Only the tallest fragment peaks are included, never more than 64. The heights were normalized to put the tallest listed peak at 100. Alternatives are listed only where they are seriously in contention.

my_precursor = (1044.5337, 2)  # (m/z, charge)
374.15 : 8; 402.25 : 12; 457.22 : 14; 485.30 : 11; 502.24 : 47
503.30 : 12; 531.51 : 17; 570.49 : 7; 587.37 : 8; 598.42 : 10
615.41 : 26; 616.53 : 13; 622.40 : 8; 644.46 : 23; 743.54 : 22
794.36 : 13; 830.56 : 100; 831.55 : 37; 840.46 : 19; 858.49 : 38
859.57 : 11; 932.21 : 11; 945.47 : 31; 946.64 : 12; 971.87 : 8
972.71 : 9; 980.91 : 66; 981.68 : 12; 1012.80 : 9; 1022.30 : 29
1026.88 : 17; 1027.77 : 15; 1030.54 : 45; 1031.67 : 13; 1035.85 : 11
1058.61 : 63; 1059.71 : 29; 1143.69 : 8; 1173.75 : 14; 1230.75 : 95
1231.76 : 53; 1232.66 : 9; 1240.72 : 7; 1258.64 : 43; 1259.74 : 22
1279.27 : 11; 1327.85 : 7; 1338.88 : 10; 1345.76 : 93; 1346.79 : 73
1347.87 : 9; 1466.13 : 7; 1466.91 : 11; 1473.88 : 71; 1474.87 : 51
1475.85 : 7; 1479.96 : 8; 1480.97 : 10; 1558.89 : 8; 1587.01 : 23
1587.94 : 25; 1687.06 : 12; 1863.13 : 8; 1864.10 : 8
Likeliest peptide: [+57.0215]-APFEIKDGDLDSVIEQVR
Reliability: 90%
Mods: carbamidomethylation on the N-terminus
Calculated mass: 2087.0535 Da
Mass error: -0.3 ppm
Matched intensity: 84%
Backbone bonds with an ion: 13 of 17
From protein: Putative phosphoesterase NWMN_0885 (NWMN_0885, A6QFM5)
Position in protein: 39-56
Matched peaks:
374.15 : 8 <?>; 402.25 : 12 <y3>; 457.22 : 14 <?>; 485.30 : 11 <b4-NH3>; 502.24 : 47 <b4>
503.30 : 12 <b4+i>; 531.51 : 17 <y4>; 570.49 : 7 <?>; 587.37 : 8 <a5 or y10²⁺>; 598.42 : 10 <b5-NH3>
615.41 : 26 <b5>; 616.53 : 13 <b5+i>; 622.40 : 8 <?>; 644.46 : 23 <y5>; 743.54 : 22 <y6 or b6>
794.36 : 13 <y14²⁺>; 830.56 : 100 <y7>; 831.55 : 37 <y7+i>; 840.46 : 19 <b7-H2O>; 858.49 : 38 <b7>
859.57 : 11 <b7+i>; 932.21 : 11 <y16²⁺>; 945.47 : 31 <y8>; 946.64 : 12 <y8+i>; 971.87 : 8 <?>
972.71 : 9 <?>; 980.91 : 66 <y17²⁺>; 981.68 : 12 <?>; 1012.80 : 9 <?>; 1022.30 : 29 <?>
1026.88 : 17 <?>; 1027.77 : 15 <?>; 1030.54 : 45 <b9>; 1031.67 : 13 <b9+i>; 1035.85 : 11 <precursor-H2O²⁺>
1058.61 : 63 <y9>; 1059.71 : 29 <y9+i>; 1143.69 : 8 <b10>; 1173.75 : 14 <y10>; 1230.75 : 95 <y11>
1231.76 : 53 <y11+i>; 1232.66 : 9 <?>; 1240.72 : 7 <b11-H2O>; 1258.64 : 43 <b11>; 1259.74 : 22 <b11+i>
1279.27 : 11 <?>; 1327.85 : 7 <?>; 1338.88 : 10 <?>; 1345.76 : 93 <y12>; 1346.79 : 73 <y12+i>
1347.87 : 9 <?>; 1466.13 : 7 <?>; 1466.91 : 11 <?>; 1473.88 : 71 <y13>; 1474.87 : 51 <y13+i>
1475.85 : 7 <?>; 1479.96 : 8 <?>; 1480.97 : 10 <?>; 1558.89 : 8 <?>; 1587.01 : 23 <y14>
1587.94 : 25 <y14+i>; 1687.06 : 12 <?>; 1863.13 : 8 <y16>; 1864.10 : 8 <y16+i>

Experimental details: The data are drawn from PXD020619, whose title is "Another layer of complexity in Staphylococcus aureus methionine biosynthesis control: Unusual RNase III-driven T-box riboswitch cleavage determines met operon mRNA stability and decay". The sample was prepared from Staphylococcus aureus subsp. aureus str. Newman. Conditions of this sample: strain: Newman; material: cells; medium: chemically defined medium without methionine; treatment: methionine addition after methionine deprivation; dose: 10 mM methionine; time: 240 min after methionine addition; method: Orbitrap Elite, label-free. Proteins were subjected to digestion with trypsin. Fragment ions were generated by CID. Low-resolution MS/MS; allow 0.5 m/z on fragment masses.